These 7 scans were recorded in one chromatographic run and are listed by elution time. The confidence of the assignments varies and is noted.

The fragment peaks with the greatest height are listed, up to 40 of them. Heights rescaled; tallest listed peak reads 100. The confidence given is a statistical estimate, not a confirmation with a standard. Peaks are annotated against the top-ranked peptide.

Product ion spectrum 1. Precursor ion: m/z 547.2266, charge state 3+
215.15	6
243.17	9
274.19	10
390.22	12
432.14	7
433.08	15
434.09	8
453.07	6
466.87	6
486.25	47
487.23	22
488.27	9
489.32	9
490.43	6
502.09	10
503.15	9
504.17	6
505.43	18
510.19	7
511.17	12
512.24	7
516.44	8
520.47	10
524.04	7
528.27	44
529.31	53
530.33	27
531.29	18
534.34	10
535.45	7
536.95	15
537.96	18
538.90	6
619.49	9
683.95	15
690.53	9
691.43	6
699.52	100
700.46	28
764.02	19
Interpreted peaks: no assignments
Proposed sequence: no peptide assigned

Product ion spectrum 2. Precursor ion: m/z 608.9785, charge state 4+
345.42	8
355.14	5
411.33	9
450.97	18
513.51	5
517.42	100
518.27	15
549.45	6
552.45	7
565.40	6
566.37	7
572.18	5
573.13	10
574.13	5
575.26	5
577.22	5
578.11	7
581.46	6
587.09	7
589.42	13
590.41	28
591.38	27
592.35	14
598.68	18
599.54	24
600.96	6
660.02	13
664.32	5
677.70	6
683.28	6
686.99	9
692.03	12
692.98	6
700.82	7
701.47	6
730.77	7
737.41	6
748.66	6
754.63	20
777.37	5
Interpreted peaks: y4 (578.11), y6^2 (411.33), y8^2 (517.42), y11^2 (660.02), y19^3 (754.63), b13^2 (700.82)
Proposed sequence: GDAC(cam)DHDDDNDGIPDDKDNC(pam)R 0.35

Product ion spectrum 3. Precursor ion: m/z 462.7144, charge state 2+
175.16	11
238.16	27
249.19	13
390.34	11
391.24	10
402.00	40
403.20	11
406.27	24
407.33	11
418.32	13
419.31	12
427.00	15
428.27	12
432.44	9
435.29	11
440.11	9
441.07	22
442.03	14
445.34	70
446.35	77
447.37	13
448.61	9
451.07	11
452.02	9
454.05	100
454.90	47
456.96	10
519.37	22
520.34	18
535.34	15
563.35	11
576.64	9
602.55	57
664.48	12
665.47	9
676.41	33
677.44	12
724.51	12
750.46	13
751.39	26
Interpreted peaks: y2 (175.16), y4 (406.27), b4 (519.37), b6 (750.46), precursor-H2O^2 (454.05)
Proposed sequence: QYVQGC(pam)GV 0.30

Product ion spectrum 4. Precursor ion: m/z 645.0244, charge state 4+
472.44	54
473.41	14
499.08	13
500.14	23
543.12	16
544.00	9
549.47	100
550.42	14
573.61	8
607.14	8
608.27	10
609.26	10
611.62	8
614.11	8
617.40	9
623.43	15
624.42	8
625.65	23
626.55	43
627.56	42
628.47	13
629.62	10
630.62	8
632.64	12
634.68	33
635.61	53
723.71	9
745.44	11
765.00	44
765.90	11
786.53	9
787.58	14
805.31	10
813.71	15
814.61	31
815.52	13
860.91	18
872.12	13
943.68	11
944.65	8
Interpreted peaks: y3 (472.44), y5 (745.44), y18^3 (765.00), b10^2 (607.14), b15^3 (611.62), y13-H2O^3 (573.61), y3 13C (473.41)
Proposed sequence: HFATSC(cam)HQDEYSQQIVC(pam)HC(cam)R 0.30

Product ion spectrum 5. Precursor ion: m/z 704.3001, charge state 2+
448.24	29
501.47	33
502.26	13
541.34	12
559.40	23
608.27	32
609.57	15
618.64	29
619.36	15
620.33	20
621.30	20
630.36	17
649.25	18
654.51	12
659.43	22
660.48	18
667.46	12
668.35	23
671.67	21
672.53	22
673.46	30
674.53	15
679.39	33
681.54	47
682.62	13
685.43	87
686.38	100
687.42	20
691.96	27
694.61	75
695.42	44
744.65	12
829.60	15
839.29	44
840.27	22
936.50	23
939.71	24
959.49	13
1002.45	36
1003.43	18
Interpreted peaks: y4 (448.24), y5 (608.27), y6 (679.39), y7 (839.29), y8 (1002.45), y11^2 (654.51), b8 (959.49), precursor-H2O^2 (694.61), y7 13C (840.27), y8 13C (1003.43)
Proposed sequence: VASFYC(cam)AC(cam)PM(ox)GK isolated at M+1 0.75 / VASFYC(cam)AC(cam)P(ox)MGK isolated at M+1 0.20

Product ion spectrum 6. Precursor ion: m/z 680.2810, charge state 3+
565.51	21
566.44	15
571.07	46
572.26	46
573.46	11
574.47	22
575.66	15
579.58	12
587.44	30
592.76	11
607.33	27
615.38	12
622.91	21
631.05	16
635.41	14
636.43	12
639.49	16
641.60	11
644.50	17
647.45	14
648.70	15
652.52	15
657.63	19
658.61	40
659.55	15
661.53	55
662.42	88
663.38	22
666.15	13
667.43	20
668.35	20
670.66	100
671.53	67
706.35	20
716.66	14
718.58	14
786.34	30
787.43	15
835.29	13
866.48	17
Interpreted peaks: y5 (607.33), y6 (706.35), y7 (866.48), b10^2 (587.44), b11^2 (667.43), b11-H2O^2 (658.61)
Proposed sequence: DIDEC(cam)QQGNLC(cam)VN(deam)GQC(cam)K 0.65

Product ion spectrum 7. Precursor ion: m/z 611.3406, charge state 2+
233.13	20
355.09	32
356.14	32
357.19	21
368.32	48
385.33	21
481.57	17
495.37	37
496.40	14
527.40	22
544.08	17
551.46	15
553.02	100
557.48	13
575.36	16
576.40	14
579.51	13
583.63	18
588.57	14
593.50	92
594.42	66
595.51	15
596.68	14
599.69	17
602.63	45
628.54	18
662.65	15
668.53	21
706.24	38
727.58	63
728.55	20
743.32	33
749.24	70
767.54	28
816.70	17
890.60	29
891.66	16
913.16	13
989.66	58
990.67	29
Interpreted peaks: y2 (233.13), y4 (495.37), y5 (594.42), b5 (527.40), b6 (628.54), b7 (727.58), b8 (890.60), b9 (989.66), b10^2 or y10-H2O^2 (553.02), precursor-H2O^2 (602.63), y4 13C (496.40), y5 13C (595.51), b7 13C (728.55), b8 13C (891.66), b9 13C (990.67)
Proposed sequence: VKDLATVYVDV 0.99
Monoisotopic mass: 1220.6653 Da
Precursor mass error: +1.1 ppm
Cleavage: one end was not made by the enzyme

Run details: The sample material stems from Homo sapiens. Conditions of this sample: material: carotid atherosclerotic plaque tissue; clinical group: carotid atherosclerosis; method: SDS-PAGE in-gel tryptic digest, label-free LC-MS/MS; fraction: gel band 2. Digestion protease: trypsin. Frag. method: CID. Fragment tolerance: 0.5 m/z.